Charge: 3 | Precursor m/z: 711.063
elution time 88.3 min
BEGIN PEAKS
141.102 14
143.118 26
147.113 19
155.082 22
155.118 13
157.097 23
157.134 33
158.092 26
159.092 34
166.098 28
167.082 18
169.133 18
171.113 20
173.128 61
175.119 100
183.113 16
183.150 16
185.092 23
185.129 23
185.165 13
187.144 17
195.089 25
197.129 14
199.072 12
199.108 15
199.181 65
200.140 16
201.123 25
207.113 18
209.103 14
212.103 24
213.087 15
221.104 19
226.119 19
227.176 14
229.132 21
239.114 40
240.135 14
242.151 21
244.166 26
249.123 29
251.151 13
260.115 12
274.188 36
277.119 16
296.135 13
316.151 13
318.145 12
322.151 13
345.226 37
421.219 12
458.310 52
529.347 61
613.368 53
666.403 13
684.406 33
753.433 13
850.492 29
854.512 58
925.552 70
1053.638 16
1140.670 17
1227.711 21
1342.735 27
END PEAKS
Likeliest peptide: ILQSFTVDSSKAGLAPLEVR
Estimated confidence: 0.99
Calculated mass: 2130.1685 Da; Matched intensity: 35%; Bonds covered: 11 of 19; Species: Equus caballus; Precursor neutral mass: 2130.167 Da; Order not shown by the fragments: Q3-V7, G13-L14, P16-E18
Ions assigned: 158.092 = y1-NH3, 175.119 = y1, 199.181 = a2, 227.176 = b2, 242.151 = AGL internal, 274.188 = y2, 316.151 = TVD internal, 613.368 = y5, 684.406 = y6, 854.512 = y8, 925.552 = y9, 1053.638 = y10, 1140.670 = y11, 1227.711 = y12, 1342.735 = y13

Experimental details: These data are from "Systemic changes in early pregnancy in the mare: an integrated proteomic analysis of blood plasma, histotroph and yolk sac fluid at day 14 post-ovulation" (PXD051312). The biological material was derived from Equus caballus. Proteolytic enzyme: trypsin. The fragmentation method was HCD.